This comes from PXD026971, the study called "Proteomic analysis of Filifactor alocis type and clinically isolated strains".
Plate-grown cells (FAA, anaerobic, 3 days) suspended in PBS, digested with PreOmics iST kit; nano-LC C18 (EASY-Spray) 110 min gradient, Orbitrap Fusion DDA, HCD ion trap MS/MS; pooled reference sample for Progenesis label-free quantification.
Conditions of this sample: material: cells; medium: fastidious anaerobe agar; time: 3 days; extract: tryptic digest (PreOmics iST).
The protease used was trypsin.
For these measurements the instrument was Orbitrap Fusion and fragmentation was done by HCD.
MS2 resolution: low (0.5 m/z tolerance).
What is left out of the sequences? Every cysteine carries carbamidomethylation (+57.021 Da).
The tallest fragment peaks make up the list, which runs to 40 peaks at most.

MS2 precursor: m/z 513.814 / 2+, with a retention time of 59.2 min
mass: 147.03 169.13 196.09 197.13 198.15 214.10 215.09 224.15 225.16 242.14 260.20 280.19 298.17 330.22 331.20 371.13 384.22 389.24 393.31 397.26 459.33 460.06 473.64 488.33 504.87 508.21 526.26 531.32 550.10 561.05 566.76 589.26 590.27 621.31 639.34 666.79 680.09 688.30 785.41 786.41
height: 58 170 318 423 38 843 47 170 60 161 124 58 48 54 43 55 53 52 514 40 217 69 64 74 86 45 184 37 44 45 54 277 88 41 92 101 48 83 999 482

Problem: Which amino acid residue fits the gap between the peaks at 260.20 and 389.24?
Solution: The two peaks differ by 129.04; this matches glutamate (E), residue mass 129.04.

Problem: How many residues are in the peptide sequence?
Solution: 9 amino acid residues.

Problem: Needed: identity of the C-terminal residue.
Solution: It is lysine (K).

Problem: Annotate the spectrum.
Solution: {"y1": 147.03, "a2": 214.10, "b2-H2O": 224.15, "b2": 242.14, "y2": 260.20, "y3-H2O": 371.13, "y3": 389.24, "y7²⁺": 393.31, "y4": 488.33, "precursor-H2O²⁺": 504.87, "y5": 589.26, "y5 isotope": 590.27, "b6-NH3": 621.31, "y6": 688.30, "y7": 785.41, "y7 isotope": 786.41}

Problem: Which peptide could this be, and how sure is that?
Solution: QIPVTVELK, confident

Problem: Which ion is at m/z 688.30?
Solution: m/z: 688.30 | Ion: y6 | Description: the last 6 residues (VTVELK), charge 1+

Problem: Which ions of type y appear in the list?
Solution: y1, y2, y3, y4, y5, y6 and y7.

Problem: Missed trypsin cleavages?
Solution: No, none.

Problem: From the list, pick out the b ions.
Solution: b2.